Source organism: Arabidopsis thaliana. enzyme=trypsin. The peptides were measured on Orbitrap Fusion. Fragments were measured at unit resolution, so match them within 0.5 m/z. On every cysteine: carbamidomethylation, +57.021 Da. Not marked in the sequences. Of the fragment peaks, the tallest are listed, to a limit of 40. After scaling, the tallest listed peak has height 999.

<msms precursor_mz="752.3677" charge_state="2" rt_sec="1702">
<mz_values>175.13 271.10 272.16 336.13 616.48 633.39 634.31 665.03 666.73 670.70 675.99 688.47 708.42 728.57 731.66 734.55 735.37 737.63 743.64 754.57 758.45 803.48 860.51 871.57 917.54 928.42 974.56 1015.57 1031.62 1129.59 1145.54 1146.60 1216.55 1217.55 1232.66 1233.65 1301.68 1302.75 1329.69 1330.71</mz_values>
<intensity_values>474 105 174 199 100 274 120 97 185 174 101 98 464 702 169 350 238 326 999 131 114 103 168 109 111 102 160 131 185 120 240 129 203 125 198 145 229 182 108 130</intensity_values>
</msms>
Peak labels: y1 +R at 175.13 | y2 +P at 272.16 | b11 at 1145.54 | b12 +S at 1232.66 | b13 +P at 1329.69 | y13-NH3 at 1330.71 | p-H2O++ at 743.64 | b11 13C at 1146.60 | b12 13C at 1233.65
Peptide candidates:
1. RRVSGNSSEDGSPR (low)
Precursor neutral mass: 1502.721 Da